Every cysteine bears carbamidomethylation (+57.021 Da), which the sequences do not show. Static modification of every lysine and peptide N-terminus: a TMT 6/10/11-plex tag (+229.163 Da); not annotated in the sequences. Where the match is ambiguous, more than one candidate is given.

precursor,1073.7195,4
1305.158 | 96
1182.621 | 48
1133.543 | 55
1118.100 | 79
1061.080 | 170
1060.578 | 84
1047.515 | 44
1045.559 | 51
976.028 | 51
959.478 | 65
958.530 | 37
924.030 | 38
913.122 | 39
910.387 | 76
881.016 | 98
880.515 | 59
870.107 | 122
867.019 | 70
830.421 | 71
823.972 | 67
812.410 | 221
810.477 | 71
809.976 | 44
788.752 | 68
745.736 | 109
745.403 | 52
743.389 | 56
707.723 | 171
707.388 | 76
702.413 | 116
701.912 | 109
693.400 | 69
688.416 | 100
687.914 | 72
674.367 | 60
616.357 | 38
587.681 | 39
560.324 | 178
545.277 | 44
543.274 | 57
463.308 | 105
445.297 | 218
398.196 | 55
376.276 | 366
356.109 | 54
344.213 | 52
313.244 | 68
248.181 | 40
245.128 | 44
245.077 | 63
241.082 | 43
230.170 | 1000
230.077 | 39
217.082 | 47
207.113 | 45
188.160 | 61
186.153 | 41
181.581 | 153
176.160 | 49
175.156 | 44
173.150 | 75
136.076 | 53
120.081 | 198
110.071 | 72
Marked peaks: 376.276 is y1, 543.274 is y2, 958.530 is b7, 1045.559 is b8, 701.912 is b9++, 823.972 is b11++, 880.515 is b12++, 924.030 is b13++, 616.357 is b13+++, 1060.578 is b16++, 707.388 is b16+++, 745.403 is b17+++, 445.297 is y2-H3PO4, 560.324 is y3-H3PO4, 674.367 is y4-H3PO4, 693.400 is b9-NH3++, 120.081 is imm. F, 230.170 is whole tag, 702.413 is b9++ iso1, 707.723 is b16+++ iso1, 745.736 is b17+++ iso1, 881.016 is b12++ iso1, 1061.080 is b16++ iso1
Match: SRQGTQASKPFLSSADNEEDEESSFS[+79.9663]S[+79.9663]NDS[+79.9663]K (0.15) / SRQGTQASKPFLSSADNEEDEES[+79.9663]SFS[+79.9663]SNDS[+79.9663]K (0.15) / SRQGTQASKPFLSSADNEEDEES[+79.9663]S[+79.9663]FSSNDS[+79.9663]K (0.15) / SRQGTQASKPFLSSADNEEDEES[+79.9663]SFSS[+79.9663]NDS[+79.9663]K (0.15) / something unlisted (0.40)
The doubt is over which residue is modified.

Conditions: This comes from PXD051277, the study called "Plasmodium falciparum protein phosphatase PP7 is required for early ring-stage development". Species sampled: Plasmodium falciparum 3D7. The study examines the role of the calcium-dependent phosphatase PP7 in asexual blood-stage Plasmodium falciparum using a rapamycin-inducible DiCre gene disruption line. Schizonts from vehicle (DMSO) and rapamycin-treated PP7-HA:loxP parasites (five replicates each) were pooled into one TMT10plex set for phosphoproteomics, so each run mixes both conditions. Sample details: strain: 3D7 DiCre PP7-HA:loxP; material: schizonts (saponin-lysed parasite pellet); medium: RPMI 1640 with Albumax II in human erythrocytes; extract: SMOAC phosphopeptide enrichment, basic reversed-phase fractionation; tmt channels: vehicle (DMSO) vs rapamycin-induced PP7 disruption, 5 each; fraction: fraction 4. The proteins underwent trypsin digestion. Precursors were fragmented using HCD; instrument: Orbitrap Eclipse.